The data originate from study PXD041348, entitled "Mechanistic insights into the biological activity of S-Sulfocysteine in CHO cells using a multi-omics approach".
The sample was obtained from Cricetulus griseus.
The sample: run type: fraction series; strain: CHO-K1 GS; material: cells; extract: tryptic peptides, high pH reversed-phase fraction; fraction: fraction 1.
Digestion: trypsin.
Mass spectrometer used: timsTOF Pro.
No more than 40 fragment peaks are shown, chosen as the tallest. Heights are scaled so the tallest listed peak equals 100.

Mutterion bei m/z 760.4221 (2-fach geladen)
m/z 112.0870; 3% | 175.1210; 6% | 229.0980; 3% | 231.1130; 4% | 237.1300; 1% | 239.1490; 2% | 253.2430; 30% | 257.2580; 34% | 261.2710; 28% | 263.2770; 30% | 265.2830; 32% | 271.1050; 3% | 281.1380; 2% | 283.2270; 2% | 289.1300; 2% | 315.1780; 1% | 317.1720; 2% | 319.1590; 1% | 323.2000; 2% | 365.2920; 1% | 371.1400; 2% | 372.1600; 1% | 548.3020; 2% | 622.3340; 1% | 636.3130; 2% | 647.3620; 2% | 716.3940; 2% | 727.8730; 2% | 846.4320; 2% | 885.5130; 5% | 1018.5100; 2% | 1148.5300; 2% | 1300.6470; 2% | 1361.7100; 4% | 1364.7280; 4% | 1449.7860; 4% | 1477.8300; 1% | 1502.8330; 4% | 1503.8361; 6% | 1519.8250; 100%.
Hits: {"[TMTpro]-NEVENQILTR": 0.60}
Neutral mass: 1518.830 Da
Identified fragments:
112.0870  immonium R-NH3
175.1210  y1
548.3020  b2
647.3620  b3
1018.5100  b6